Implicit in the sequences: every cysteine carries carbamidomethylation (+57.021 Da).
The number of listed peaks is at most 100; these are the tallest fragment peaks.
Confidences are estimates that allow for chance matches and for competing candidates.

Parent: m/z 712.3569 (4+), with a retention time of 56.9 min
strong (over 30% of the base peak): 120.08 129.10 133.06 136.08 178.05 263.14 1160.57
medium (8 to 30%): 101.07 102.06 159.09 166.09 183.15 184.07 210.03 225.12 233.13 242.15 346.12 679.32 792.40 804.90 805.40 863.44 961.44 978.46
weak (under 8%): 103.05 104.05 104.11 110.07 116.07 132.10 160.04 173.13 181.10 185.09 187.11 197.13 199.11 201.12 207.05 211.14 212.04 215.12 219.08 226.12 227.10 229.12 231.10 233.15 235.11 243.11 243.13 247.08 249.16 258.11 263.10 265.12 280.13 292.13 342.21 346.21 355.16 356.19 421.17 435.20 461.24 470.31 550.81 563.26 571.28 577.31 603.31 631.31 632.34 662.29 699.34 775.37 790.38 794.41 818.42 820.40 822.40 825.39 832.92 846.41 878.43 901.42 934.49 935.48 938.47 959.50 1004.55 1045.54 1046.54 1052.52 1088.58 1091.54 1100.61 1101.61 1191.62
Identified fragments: 133.06 -> y1, 280.13 -> y2, 679.32 -> y5, 792.40 -> y6, 863.44 -> y7, 978.46 -> y8, 1091.54 -> y9, 342.21 -> b3, 470.31 -> b4, 1100.61 -> b9, 550.81 -> b9^2, 632.34 -> b10^2, 804.90 -> b13^2, 878.43 -> b14^2, 263.10 -> y2-17, 662.29 -> y5-17, 775.37 -> y6-17, 846.41 -> y7-17, 961.44 -> y8-17, 226.12 -> b2-17, 346.12 -> internal TED, 355.16 -> internal PEQ, 421.17 -> internal EQY, 631.31 -> internal PEQYL, 101.07 -> Q immonium, 102.06 -> E immonium, 120.08 -> F immonium, 136.08 -> Y immonium, 805.40 -> b13^2+i, 1101.61 -> b9+i
Peptide matches:
1) KNVKPEQYLYTEDFLDAIRDQFN, probability 99%
Formula: C129H192N32O41 | Error: +2.2 ppm | Bonds covered: 12 of 22 | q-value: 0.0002 | Observed mass: 2845.398 Da | Order not shown by the fragments: K1-V3, P5-L9, T11-D13, R19-Q21

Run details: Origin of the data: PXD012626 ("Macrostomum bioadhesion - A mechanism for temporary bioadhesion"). The biological material was derived from Macrostomum lignano. Experimental condition: strain: DV1; material: tail tissue; extract: deglycosylated. The protease used was Lys-N. Precursors were fragmented using HCD; instrument: Q Exactive.